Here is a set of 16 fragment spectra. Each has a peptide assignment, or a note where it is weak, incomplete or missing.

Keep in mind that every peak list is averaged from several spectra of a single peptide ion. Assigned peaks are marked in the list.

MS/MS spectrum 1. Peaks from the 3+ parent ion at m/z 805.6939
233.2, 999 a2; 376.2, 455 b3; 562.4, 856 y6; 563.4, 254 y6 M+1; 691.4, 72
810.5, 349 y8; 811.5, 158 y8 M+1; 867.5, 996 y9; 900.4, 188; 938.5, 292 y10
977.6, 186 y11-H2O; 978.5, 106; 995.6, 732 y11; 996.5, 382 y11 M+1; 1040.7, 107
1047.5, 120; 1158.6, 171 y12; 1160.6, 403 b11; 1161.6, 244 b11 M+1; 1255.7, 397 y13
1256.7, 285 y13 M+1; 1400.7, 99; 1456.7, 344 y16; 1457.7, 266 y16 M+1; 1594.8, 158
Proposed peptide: IFDMESVHGGSPYGAGTFAGDGSR - 0.90

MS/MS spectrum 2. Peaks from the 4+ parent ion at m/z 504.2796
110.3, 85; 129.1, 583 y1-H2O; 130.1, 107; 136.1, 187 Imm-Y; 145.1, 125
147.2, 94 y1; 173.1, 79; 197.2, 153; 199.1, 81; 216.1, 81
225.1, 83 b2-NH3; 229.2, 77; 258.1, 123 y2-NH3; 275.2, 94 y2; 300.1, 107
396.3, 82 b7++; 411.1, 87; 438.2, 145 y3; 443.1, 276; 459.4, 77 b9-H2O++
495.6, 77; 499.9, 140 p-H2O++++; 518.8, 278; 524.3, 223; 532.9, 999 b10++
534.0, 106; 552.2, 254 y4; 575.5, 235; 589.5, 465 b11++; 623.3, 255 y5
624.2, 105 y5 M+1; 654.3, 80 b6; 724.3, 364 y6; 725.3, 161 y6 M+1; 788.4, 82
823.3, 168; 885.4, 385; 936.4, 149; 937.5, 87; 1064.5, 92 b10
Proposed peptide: KIIDAIHSGELLTANYQK - 0.99
Protein: Phosphoenolpyruvate carboxykinase (ATP) (Q9SLZ0)

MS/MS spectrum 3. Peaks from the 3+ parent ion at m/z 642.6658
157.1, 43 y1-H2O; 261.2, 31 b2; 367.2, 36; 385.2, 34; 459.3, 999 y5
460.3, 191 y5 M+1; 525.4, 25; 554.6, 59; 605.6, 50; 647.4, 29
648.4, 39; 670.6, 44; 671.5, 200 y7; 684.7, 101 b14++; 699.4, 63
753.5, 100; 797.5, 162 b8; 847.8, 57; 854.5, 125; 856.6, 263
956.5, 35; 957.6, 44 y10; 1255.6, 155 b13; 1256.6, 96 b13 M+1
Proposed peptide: IFHAGTAVDGDGNLVAVGGR - 0.90

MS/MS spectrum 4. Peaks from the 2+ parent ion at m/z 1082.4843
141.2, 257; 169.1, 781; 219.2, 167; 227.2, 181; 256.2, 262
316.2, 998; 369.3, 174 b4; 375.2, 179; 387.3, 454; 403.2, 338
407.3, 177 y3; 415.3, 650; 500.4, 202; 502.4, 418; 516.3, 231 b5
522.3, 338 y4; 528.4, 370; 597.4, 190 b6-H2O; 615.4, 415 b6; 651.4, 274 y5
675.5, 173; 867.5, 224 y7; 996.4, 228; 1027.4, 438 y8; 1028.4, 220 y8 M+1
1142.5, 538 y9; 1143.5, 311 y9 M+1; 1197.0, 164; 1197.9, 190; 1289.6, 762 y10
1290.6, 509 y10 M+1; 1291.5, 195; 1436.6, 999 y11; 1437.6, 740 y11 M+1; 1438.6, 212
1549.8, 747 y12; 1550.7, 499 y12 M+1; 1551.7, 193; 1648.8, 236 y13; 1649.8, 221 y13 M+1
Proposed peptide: ISPAFVLFFDC[Carbamidomethyl]SEEDMEK - 0.99

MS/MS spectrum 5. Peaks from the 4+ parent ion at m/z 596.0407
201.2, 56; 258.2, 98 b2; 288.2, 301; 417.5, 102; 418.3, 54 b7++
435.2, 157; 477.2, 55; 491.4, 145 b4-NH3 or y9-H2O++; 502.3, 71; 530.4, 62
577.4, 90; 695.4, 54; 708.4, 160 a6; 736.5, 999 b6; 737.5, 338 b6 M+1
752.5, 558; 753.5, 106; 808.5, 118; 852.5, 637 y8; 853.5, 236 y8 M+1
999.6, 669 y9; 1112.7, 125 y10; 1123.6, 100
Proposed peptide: KESYDLVDGDFLFTPAGDVHR - 0.90

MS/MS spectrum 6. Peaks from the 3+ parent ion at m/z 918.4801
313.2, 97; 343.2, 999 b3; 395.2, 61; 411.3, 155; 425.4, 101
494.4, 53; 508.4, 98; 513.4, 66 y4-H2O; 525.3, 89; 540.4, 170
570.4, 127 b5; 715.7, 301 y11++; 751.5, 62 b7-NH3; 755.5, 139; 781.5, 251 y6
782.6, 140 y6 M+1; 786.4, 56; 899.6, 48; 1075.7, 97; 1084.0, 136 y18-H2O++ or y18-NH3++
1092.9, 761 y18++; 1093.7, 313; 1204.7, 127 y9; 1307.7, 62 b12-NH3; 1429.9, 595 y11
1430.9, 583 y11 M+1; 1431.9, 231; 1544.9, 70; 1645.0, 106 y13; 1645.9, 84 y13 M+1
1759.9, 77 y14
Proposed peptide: INDLNPTILDTNPQLYFHLQQQK - 0.90

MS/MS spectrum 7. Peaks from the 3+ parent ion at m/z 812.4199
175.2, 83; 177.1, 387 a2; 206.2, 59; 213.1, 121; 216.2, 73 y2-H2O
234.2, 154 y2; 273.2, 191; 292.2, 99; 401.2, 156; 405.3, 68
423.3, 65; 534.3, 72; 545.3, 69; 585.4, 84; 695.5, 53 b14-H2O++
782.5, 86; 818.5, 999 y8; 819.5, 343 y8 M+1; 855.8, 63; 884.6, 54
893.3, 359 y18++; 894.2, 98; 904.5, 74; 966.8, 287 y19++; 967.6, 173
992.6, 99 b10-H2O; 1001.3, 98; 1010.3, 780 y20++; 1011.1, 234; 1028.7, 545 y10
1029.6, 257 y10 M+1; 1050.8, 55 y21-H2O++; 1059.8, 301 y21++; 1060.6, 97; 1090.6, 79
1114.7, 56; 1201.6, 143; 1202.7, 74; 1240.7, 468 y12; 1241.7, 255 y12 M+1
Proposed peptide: GFLVSFGQSSGKPDPIPTSDLASK - 0.90

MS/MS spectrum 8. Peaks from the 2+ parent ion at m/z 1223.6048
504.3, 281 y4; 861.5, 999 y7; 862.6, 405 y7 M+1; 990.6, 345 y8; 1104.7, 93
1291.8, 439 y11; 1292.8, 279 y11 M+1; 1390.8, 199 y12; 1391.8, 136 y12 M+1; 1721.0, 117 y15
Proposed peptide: GFALSSYSNEVSTIEPFLIDEK - 0.90

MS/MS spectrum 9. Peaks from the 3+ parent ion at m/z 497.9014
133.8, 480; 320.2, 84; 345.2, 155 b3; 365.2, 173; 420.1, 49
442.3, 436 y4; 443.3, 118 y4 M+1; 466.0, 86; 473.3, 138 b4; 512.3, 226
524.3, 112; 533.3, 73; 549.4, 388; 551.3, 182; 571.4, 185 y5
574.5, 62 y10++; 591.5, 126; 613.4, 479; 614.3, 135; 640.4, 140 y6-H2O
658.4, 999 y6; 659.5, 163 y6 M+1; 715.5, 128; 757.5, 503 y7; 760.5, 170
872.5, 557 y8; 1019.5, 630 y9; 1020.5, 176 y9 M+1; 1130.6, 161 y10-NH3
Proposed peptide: LAC[Carbamidomethyl]QFDVSEHASK - 0.99

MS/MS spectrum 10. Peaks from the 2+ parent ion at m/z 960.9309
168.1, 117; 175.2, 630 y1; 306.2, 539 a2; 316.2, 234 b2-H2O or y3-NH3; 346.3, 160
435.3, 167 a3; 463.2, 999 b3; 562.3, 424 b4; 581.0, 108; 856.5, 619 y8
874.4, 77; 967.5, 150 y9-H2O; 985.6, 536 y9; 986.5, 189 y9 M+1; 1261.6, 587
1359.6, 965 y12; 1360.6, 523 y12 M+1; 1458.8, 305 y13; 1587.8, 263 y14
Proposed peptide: FWEVVC[Carbamidomethyl]DEHGIDTTGR - 0.90

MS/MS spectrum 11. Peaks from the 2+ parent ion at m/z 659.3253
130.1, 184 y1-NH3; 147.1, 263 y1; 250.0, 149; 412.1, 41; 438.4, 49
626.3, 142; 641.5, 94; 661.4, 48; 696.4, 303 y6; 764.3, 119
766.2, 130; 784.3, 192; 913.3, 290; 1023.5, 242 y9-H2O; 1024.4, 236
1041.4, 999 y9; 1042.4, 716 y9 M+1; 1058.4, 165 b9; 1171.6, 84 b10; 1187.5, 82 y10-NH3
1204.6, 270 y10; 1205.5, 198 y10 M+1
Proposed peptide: IYEESAHNNLK - 0.99

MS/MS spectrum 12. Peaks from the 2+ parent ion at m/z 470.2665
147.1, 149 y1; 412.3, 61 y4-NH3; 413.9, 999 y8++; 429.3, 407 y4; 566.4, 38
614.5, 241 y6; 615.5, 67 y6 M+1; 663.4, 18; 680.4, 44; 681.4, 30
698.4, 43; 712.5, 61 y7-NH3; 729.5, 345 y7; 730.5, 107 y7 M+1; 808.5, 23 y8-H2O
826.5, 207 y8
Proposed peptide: IPDGKPANK - 0.99

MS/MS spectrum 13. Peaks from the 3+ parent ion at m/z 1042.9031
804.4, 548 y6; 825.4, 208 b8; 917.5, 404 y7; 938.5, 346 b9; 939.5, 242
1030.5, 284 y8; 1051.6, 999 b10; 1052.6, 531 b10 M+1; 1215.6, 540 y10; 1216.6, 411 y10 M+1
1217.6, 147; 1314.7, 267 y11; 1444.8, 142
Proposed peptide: GNRPSLSLLLPTLSAYEVGQLLSIYEHR - 0.90
Protein: Glucose-6-phosphate isomerase, cytosolic (PHI1, P49105)

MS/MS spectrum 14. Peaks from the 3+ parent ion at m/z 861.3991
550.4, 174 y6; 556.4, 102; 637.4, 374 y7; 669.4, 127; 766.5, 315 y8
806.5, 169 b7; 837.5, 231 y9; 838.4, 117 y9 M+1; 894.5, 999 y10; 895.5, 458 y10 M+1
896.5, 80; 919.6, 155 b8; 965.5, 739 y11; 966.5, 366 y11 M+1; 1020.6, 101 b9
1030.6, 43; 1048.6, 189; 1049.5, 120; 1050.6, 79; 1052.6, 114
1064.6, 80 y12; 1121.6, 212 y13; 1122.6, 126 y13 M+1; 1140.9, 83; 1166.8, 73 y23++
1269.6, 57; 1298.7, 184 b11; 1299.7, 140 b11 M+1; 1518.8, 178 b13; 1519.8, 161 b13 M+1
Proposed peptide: HIPPMTELTYDYGVAGAESSGSGSR - 0.99

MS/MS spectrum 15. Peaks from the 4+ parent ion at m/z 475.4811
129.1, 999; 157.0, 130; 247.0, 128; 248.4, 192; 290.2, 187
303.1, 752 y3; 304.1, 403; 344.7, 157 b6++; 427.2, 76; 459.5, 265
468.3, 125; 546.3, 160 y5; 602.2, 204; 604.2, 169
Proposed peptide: GKQQVM[Oxidation]VGYSDSGKDAGR - 0.60 / none of these - 0.40

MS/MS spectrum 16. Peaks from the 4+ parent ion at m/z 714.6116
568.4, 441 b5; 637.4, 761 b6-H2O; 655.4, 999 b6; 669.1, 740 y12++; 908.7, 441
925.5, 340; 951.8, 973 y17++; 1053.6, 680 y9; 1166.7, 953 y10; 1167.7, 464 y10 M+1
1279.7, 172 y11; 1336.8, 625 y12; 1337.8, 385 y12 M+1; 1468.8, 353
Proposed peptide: HLTTDSVSLSSFIMGILESSHHESLK - 0.90

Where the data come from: This one is from Zea mays. Fragmentation type: HCD. Expect fragment mass errors of up to 0.5 m/z.